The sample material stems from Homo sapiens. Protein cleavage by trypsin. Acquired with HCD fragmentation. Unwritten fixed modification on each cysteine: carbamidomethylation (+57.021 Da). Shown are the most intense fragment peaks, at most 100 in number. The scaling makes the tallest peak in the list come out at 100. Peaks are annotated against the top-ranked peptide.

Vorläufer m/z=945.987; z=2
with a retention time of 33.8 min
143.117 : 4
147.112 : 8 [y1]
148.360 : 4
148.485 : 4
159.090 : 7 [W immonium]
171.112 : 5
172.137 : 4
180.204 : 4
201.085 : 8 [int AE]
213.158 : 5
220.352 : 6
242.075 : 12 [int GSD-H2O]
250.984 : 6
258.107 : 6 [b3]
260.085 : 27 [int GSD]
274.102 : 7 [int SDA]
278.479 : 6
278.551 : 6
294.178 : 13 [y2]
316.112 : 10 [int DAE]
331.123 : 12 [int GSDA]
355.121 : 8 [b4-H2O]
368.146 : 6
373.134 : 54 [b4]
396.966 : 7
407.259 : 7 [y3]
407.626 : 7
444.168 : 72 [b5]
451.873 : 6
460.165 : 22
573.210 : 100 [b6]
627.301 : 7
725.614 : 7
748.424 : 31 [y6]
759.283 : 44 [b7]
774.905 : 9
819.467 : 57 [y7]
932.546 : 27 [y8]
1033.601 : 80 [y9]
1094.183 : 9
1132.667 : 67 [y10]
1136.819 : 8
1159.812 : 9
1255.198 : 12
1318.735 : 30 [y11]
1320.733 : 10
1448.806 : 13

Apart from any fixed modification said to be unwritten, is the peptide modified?
Yes, specifically acetylation on the N-terminus.

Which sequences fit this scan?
{"[Acetyl]-AGSDAEWVTIANNLLFK": "99%"}